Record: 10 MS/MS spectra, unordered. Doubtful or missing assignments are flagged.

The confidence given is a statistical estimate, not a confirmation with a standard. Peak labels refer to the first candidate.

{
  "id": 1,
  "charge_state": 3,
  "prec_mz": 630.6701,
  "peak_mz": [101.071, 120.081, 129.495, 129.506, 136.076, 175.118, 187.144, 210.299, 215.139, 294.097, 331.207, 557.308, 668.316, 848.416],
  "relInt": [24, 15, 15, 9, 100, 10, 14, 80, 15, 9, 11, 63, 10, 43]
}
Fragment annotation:
* 101.071 = imm Q
* 136.076 = imm Y
* 175.118 = y1
* 187.144 = TL-CO internal
* 215.139 = TL internal
* 331.207 = y3
* 557.308 = y5
* 848.416 = y7
Possible peptides: {"ASQLDLSTLLYQPEGVR": "90%"}
Monoisotopic mass: 1888.9894 Da | Bond coverage: 4 of 16 | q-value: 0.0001

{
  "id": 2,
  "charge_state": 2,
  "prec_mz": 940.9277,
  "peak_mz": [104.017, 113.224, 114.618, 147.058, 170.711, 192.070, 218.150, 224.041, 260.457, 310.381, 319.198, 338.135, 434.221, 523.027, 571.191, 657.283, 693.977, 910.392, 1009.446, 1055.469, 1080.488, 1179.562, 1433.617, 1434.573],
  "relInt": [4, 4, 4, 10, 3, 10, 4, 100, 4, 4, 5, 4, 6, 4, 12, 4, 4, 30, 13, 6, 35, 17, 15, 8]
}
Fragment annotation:
* 218.150 = y2
* 319.198 = y3
* 434.221 = y4
* 571.191 = b5-H2O
* 910.392 = y10
* 1009.446 = y11
* 1080.488 = y12
* 1179.562 = y13
Possible peptides: {"ENC[+71.0371]NGLVAVGGGSSMDTAK": "90%"}

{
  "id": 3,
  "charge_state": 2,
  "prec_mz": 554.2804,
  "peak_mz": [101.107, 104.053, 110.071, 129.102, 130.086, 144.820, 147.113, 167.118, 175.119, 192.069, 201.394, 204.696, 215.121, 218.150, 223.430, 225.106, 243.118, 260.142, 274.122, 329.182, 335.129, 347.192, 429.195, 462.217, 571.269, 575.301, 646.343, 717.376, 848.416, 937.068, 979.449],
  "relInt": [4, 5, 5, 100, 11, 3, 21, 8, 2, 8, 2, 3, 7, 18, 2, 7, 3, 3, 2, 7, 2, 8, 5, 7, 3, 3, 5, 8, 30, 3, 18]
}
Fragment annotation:
* 101.107 = a1
* 104.053 = imm M
* 129.102 = y1-H2O
* 130.086 = y1-NH3
* 147.113 = y1
* 218.150 = y2
* 243.118 = b2-NH3
* 260.142 = b2
* 274.122 = MAA internal
* 329.182 = y3-H2O
* 347.192 = y3
* 429.195 = AIDE internal
* 462.217 = b4
* 575.301 = y5
* 646.343 = b6
* 717.376 = y7
* 848.416 = y8
* 979.449 = y9
Possible peptides: {"KMMAAIDEAK": "99%"}
Monoisotopic mass: 1106.5464 Da | Bond coverage: 9 of 9 | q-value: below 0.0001

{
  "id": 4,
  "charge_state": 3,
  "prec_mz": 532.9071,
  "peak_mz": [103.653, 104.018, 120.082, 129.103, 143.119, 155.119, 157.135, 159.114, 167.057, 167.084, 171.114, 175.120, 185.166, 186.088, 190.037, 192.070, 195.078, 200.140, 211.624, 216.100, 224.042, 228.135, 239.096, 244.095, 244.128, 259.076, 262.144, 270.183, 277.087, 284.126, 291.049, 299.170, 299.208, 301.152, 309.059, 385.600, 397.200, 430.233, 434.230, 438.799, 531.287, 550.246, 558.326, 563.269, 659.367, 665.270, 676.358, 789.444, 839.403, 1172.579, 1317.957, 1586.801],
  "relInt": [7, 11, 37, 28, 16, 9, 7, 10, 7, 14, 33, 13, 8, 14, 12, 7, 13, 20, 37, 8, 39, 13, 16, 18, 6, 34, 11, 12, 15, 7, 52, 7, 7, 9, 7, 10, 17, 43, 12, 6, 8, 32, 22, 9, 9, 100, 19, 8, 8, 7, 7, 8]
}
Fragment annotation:
* 120.082 = imm F
* 175.120 = y1
* 200.140 = a2
* 228.135 = b2
* 550.246 = y4
* 665.270 = y5
Possible peptides: {"QVFETNNVDNC[+71.0371]SR": "90%"}

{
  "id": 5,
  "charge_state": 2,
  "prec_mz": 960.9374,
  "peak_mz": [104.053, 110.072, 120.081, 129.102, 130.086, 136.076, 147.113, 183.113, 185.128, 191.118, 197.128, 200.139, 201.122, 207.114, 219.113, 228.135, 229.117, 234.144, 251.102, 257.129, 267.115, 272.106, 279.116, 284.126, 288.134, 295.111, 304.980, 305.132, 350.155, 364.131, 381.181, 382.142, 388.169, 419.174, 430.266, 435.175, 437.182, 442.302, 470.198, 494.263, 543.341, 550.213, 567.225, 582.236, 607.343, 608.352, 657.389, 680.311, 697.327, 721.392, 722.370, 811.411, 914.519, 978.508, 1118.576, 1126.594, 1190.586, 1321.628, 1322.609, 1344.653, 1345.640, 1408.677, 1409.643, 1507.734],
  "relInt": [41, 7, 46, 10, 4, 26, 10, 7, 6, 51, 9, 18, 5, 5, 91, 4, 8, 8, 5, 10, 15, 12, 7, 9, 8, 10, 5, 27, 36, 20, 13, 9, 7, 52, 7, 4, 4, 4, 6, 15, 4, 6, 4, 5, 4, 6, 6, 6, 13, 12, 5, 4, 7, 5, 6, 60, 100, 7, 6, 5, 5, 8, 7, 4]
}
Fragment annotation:
* 104.053 = imm M
* 120.081 = imm F
* 129.102 = y1-H2O
* 130.086 = y1-NH3
* 136.076 = imm Y
* 147.113 = y1
* 191.118 = a2
* 200.139 = NL-CO internal
* 219.113 = b2
* 228.135 = NL internal
* 234.144 = y2
* 251.102 = YS internal
* 267.115 = MY-CO internal
* 279.116 = FM internal
* 284.126 = PDA internal
* 295.111 = MY internal
* 350.155 = b3
* 364.131 = MYS-H2O internal
* 381.181 = y3
* 382.142 = MYS internal
* 430.266 = y4-CH4SO
* 494.263 = y4
* 582.236 = b5-H2O
* 607.343 = y5
* 657.389 = y6-CH4SO
* 697.327 = PDAWNL internal
* 721.392 = y6
* 978.508 = y8
* 1126.594 = y10-CH4SO
* 1190.586 = y10
* 1321.628 = y11
* 1344.653 = y12-CH4SO
* 1507.734 = y13-CH4SO
Possible peptides: {"AFMYSMPDAWNLLM(+15.99)SK": "99%"}
Monoisotopic mass: 1919.8620 Da | Bond coverage: 11 of 15 | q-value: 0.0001

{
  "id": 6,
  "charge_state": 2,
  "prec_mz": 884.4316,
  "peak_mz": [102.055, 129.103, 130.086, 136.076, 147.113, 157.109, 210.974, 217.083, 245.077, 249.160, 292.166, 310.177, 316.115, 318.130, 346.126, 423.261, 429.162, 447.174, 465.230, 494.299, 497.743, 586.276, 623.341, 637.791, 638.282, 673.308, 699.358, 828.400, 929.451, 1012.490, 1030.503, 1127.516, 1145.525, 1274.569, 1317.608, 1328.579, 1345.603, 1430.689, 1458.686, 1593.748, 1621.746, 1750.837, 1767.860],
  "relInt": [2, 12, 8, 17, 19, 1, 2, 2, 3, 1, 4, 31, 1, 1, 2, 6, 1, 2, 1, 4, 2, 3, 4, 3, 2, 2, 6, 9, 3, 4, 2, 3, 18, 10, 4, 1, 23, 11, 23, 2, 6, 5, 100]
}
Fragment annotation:
* 102.055 = imm E
* 129.103 = y1-H2O
* 130.086 = y1-NH3
* 136.076 = imm Y
* 147.113 = y1
* 217.083 = TD internal
* 245.077 = DE internal
* 292.166 = y2-H2O
* 310.177 = y2
* 316.115 = DEA internal
* 318.130 = TTD internal
* 346.126 = TDE internal
* 423.261 = y3
* 447.174 = ETTD internal
* 465.230 = b7++
* 494.299 = y4
* 586.276 = b4
* 623.341 = y5
* 637.791 = b10++
* 673.308 = b11++
* 699.358 = b5
* 828.400 = b6
* 929.451 = b7
* 1012.490 = b8-H2O
* 1030.503 = b8
* 1127.516 = b9-H2O
* 1145.525 = b9
* 1274.569 = b10
* 1317.608 = a11
* 1328.579 = b11-NH3
* 1345.603 = b11
* 1430.689 = a12
* 1458.686 = b12
* 1593.748 = y13-H2O
* 1621.746 = b13
* 1767.860 = prec
Possible peptides: {"RWNEIETTDEALYK": "99%"}
Monoisotopic mass: 1766.8475 Da | Bond coverage: 10 of 13 | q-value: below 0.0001

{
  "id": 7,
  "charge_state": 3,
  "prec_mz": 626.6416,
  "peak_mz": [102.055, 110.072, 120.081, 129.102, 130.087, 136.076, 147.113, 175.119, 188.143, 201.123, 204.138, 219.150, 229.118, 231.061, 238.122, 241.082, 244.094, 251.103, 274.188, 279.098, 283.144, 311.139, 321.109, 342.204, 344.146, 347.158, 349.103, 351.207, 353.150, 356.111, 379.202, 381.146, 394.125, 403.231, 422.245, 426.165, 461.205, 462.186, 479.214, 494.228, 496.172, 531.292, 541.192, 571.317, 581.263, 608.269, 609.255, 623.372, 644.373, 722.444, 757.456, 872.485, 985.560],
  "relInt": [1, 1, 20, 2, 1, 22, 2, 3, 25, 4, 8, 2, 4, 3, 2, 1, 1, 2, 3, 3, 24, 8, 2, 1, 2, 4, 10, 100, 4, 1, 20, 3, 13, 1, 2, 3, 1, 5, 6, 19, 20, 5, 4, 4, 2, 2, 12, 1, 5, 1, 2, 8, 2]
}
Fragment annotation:
* 102.055 = a1
* 136.076 = imm Y
* 175.119 = y1
* 241.082 = b2-H2O
* 274.188 = y2
* 356.111 = b3-H2O
* 403.231 = y3
* 531.292 = y4
* 644.373 = y5
* 757.456 = y6
* 872.485 = y7
Possible peptides: {"EEDYDQIIDLIQEVR": "90%"}
Monoisotopic mass: 1876.9054 Da | Bond coverage: 7 of 14 | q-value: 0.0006

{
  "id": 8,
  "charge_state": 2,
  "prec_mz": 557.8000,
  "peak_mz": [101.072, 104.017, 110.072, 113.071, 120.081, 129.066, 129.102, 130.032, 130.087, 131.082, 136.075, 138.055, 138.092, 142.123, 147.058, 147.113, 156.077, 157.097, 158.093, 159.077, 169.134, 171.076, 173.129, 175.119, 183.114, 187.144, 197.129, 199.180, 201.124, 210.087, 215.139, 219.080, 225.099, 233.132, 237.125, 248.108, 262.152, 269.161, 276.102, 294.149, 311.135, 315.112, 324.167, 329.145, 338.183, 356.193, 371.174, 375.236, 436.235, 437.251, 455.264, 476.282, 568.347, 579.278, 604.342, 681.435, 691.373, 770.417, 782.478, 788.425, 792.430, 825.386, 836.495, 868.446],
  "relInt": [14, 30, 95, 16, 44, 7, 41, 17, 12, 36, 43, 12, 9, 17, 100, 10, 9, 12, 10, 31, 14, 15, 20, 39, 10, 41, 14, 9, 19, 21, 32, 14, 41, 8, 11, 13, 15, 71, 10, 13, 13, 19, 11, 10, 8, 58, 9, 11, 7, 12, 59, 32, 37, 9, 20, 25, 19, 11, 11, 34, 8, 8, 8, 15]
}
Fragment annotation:
* 110.072 = imm H
* 131.082 = a2
* 159.077 = b2
* 269.161 = y2
* 315.112 = b3-H2O
* 324.167 = VSH internal
* 338.183 = y3-H2O
* 356.193 = y3
* 437.251 = y4-H2O
* 455.264 = y4
* 568.347 = y5
* 681.435 = y6
* 782.478 = y7
Possible peptides: {"GTC[+71.0371]TLIVSHI": "90%"}

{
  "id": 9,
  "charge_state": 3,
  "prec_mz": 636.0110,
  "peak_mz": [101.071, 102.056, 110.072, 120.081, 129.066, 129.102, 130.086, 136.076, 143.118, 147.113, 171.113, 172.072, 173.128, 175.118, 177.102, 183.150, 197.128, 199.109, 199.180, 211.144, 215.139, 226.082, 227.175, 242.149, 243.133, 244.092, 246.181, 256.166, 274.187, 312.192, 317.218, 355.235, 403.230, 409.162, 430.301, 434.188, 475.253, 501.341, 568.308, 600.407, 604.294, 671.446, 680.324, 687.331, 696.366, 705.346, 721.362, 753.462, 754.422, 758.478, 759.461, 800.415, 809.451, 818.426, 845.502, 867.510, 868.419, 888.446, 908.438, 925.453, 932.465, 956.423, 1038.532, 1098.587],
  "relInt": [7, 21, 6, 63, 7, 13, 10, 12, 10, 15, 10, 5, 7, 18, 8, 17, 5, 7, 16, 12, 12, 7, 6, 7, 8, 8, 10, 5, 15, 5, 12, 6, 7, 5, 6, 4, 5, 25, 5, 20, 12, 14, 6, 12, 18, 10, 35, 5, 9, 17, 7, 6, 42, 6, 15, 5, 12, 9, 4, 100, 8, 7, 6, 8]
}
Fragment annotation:
* 102.056 = imm E
* 129.102 = y1-H2O
* 130.086 = y1-NH3
* 136.076 = imm Y
* 147.113 = y1
* 171.113 = a2
* 199.109 = b2
* 242.149 = AVA internal
* 246.181 = y2
* 256.166 = ALA internal
* 312.192 = b3
* 317.218 = y3
* 355.235 = AVAL internal
* 430.301 = y4
* 475.253 = b4
* 501.341 = y5
* 600.407 = y6
* 604.294 = b5
* 671.446 = y7
* 687.331 = b6-H2O
* 705.346 = b6
* 758.478 = y8
* 800.415 = b7-H2O
* 818.426 = b7
* 845.502 = y9
* 932.465 = b8
Possible peptides: {"TPLYETLNESSAVALAVK": "99%"}
Monoisotopic mass: 1905.0095 Da | Bond coverage: 16 of 17 | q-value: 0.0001

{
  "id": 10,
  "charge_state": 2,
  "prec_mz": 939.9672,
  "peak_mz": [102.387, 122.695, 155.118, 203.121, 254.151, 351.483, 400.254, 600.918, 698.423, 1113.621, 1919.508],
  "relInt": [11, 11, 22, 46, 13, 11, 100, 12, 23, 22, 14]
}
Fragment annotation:
* 203.121 = a2
* 254.151 = PGV internal
* 400.254 = y4
* 698.423 = y8
* 1113.621 = y13
Possible peptides: {"VMEDGFSTSGGLGAGLPGVK": "60%", "something unlisted": "40%"}

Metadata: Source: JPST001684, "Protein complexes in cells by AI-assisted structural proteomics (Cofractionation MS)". The analysed material came from Bacillus subtilis subsp. subtilis str. 168. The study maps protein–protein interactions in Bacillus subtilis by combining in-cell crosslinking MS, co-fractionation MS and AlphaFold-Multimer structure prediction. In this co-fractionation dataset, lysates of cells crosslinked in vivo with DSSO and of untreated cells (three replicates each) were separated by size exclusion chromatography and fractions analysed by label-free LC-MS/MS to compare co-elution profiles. The protease used was trypsin. The mass spectrometer used for acquisition was Q Exactive.